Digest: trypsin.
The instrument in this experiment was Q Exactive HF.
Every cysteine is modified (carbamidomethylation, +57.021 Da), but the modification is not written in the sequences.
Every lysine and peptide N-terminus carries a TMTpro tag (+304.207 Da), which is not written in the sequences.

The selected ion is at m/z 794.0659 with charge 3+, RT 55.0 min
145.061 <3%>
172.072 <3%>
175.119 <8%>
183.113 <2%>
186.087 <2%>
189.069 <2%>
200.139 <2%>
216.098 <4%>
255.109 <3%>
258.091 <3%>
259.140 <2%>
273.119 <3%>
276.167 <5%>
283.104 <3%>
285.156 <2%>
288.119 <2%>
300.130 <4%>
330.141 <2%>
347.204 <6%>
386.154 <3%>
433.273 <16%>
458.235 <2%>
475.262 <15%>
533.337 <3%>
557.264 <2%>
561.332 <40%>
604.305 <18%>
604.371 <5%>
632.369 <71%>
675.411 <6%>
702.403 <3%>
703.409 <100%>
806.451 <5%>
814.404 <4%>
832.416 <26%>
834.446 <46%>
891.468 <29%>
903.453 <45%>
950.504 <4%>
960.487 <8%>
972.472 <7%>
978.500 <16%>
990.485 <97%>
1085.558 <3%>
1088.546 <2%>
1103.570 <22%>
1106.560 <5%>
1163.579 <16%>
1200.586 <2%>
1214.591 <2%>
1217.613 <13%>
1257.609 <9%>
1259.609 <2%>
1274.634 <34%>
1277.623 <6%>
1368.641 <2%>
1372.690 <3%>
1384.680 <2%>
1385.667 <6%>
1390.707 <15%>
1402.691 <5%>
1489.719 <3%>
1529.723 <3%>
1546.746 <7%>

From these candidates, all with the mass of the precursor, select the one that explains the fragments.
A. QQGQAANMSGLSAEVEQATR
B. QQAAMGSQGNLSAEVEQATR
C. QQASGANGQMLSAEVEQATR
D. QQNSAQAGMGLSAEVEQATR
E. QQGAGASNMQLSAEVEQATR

B
Ion types: b and y; matched: 13 for A, 25 for B, 14 for C, 13 for D and 13 for E.

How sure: near certain
Labelled peaks: 703.409 [b4], 990.485 [y9], 632.369 [b3], 834.446 [b5], 903.453 [y8], 561.332 [b2], 1274.634 [y12], 891.468 [b6], 832.416 [y7], 1103.570 [y10], 604.305 [y5], 1163.579 [b9], 978.500 [b7], 433.273 [b1], 1390.707 [b11], 475.262 [y4], 1217.613 [y11], 1257.609 [y12-NH3], 960.487 [b7-H2O], 175.119 [y1], 1546.746 [y15], 972.472 [y9-H2O], 1385.667 [y13-NH3], 347.204 [y3], 675.411 [a4], 1277.623 [b10], 1106.560 [b8], 806.451 [a5], 604.371 [a3], 276.167 [y2], 1402.691 [y13], 814.404 [y7-H2O], 216.098 [SQ internal], 950.504 [a7], 300.130 [QGN internal], 255.109 [GSQ-H2O internal], 273.119 [GSQ internal], 172.072 [GN internal], 1529.723 [y15-NH3], 1085.558 [y10-H2O], 145.061 [GS internal], 1372.690 [b11-H2O], 1489.719 [y14], 533.337 [a2], 189.069 [MG internal], 458.235 [y4-NH3], 288.119 [SAE internal], 330.141 [GSQG internal], 285.156 [GNL internal], 1384.680 [y13-H2O], 1200.586 [y11-NH3], 186.087 [QG internal], 259.140 [y2-NH3], 1088.546 [b8-H2O], 1259.609 [b10-H2O]